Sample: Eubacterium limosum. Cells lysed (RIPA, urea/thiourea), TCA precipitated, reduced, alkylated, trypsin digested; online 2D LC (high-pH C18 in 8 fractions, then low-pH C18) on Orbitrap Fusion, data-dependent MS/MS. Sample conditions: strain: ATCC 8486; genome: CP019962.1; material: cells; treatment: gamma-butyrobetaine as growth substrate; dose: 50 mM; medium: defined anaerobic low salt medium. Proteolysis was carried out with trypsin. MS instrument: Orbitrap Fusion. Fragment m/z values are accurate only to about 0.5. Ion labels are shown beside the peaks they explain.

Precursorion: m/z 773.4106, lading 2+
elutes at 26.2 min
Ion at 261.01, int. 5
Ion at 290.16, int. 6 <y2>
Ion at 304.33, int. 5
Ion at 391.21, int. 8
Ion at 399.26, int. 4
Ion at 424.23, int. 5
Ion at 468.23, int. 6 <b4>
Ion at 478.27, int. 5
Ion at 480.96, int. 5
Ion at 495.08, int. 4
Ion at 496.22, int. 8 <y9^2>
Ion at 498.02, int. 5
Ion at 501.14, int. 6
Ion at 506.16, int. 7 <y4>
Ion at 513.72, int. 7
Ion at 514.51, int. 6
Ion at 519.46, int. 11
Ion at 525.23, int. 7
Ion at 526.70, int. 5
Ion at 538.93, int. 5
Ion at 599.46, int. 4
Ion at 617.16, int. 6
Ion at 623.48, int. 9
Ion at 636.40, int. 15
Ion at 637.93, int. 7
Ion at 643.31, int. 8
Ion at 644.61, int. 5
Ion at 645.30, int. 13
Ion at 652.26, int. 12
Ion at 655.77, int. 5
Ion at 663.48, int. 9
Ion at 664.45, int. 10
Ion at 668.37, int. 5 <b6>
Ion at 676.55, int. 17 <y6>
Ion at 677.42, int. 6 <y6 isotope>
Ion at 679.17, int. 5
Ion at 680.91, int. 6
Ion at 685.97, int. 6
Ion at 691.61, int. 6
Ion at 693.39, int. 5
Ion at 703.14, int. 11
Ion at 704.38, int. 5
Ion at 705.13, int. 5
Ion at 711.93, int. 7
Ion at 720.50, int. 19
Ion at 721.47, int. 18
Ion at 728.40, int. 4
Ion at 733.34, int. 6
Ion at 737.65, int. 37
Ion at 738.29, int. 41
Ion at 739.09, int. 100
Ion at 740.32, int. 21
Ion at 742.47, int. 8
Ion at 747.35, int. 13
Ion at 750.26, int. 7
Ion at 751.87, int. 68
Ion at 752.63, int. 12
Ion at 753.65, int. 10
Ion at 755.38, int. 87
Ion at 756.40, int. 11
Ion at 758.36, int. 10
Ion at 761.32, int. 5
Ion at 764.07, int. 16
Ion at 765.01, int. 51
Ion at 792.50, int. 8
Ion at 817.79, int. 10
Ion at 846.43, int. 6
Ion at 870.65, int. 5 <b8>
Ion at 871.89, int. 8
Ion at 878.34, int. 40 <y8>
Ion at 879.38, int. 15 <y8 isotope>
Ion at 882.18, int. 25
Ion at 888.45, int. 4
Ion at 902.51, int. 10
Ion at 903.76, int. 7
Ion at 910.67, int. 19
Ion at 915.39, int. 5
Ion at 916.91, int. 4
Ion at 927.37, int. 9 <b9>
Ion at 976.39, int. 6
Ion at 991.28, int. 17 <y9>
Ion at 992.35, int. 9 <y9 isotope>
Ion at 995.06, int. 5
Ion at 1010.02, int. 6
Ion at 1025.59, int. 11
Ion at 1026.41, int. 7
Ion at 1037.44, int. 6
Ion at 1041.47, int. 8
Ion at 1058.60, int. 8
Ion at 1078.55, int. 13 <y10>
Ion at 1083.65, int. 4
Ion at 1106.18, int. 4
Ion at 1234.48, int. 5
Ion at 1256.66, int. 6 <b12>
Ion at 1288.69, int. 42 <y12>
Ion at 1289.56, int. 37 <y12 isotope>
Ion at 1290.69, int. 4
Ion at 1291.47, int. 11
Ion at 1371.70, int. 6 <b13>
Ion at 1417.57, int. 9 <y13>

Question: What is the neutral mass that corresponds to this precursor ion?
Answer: The neutral mass is 1544.807 Da, from (m/z − 1.00728) × 2.

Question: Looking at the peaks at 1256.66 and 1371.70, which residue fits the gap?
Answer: The spacing comes out at 115.04. That corresponds to aspartate (D), residue mass 115.03.

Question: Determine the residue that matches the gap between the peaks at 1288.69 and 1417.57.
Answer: The distance between the peaks is 128.88, which fits the residue mass of glutamate (E), 129.04.

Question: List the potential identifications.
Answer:
* KEPLSITTGLSEDR [99%]

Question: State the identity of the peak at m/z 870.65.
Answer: m/z 870.65 represents b8, namely the first 8 residues (KEPLSITT), charge 1+.